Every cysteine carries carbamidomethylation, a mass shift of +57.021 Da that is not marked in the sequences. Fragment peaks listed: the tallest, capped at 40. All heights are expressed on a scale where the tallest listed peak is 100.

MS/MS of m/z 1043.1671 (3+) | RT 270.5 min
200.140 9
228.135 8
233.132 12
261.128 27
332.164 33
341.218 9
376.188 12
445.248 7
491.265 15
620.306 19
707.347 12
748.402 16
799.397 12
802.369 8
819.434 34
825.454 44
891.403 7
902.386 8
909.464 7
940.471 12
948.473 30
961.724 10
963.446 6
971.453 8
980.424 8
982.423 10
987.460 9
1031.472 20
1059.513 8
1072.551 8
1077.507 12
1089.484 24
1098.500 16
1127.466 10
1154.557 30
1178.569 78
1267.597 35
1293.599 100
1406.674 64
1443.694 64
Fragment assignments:
1293.599	y11
1178.569	y10
1406.674	y12
819.434	y7
332.164	b3
948.473	y8
261.128	b2
1089.484	y19-NH3^2
1031.472	y18-H2O^2
620.306	y5
748.402	y6
491.265	y4
1077.507	y9
233.132	a2
707.347	b6
376.188	internal LFD
200.140	y2-H2O
1059.513	y9-H2O
802.369	y14-H2O^2
445.248	b4
Leading candidate: M[Oxidation]LALFDLIDTNQDNTIDTEEAKEWSAK
Confidence: 0.99
Could also be: none close
PTMs: oxidation on M1
Molecular formula: C135H211N33O50S
Calculated mass: 3126.4703 Da
Explained intensity: 63%
Source protein: Calcium-binding protein TgpCaBP (TGRH88_074190, A0A7J6K452)
Species: Toxoplasma gondii
Precursor neutral mass: 3126.479 Da
Residues whose order the peaks leave open: M1-L2, F5-D6, L7-T15, W24-K27

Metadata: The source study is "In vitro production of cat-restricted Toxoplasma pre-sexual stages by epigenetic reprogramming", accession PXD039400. Species listed for the study: Homo sapiens and Toxoplasma gondii RH. Conditions of this sample: strain: RH AP2XII-1 mAID / AP2XI-2 mAID; material: infected human foreskin fibroblast cells; genotype: AP2XII-1 and AP2XI-2 conditional double knockdown (auxin-inducible degron); treatment: indole-3-acetic acid (AP2 depletion); time: 48 h; medium: DMEM with 10% fetal bovine serum. Protein digestion was performed with trypsin. The mass spectrometer used for acquisition was Q Exactive HF.